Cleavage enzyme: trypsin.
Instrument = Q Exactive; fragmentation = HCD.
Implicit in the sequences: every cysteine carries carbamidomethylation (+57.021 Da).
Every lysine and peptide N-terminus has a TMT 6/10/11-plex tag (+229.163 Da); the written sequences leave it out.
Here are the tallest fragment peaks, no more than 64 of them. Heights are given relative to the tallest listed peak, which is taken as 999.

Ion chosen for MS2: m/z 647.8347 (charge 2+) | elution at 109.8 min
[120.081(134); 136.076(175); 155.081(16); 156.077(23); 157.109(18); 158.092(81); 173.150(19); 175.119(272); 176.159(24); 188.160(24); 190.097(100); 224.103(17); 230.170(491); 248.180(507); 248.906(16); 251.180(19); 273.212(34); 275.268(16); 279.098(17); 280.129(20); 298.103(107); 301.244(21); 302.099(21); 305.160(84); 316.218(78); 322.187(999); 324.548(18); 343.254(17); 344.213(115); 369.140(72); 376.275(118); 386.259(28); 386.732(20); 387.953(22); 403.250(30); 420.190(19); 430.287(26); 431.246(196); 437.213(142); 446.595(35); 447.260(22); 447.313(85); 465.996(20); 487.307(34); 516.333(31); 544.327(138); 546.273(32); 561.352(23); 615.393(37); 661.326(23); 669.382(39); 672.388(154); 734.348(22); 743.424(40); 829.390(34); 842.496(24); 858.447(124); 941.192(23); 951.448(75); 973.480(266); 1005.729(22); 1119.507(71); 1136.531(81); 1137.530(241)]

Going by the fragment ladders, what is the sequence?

A neutral mass of 1293.655 Da follows from the precursor at m/z 647.8347 with charge 2+.

y series, read from the C-terminus, starting from water plus a proton (19.018):
y1 175.119: +156.101 = R
y2 322.187: +147.068 = F
y3 437.213: +115.026 = D
y? 951.448: +514.235 = an unresolved gap
Last y -> MH+ (whole peptide): 343.21 = N with the terminal +229.16

The b ions, taken from the N-terminus, build up from a proton (1.007):
b1 344.213: +343.206 = N with the terminal +229.16
b2 431.246: +87.033 = S
b3 544.327: +113.081 = L/I
b4 672.388: +128.061 = Q
b5 743.424: +71.036 = A
b6 858.447: +115.023 = D
b7 973.480: +115.033 = D
The gap from the last b ion to the whole peptide (MH+, less water) is 303.17, which corresponds to a gap that may be F + R (this step gives no order)

Calculated mass 1293.652 Da; matched peptide NSIQADDFR. The masses do not tell L from I, so that choice is not read from the ladders.

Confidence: secure, 99%
Matched peaks:
  120.081 imm F
  157.109 y1-H2O+
  158.092 y1-NH3+
  175.119 y1+
  230.170 whole tag
  302.099 int(ADD)
  305.160 y2-NH3+
  316.218 a1+
  322.187 y2+
  344.213 b1+
  403.250 a2+
  420.190 y3-NH3+
  431.246 b2+
  437.213 y3+
  516.333 a3+
  544.327 b3+
  672.388 b4+
  743.424 b5+
  858.447 b6+
  951.448 y8+
  973.480 b7+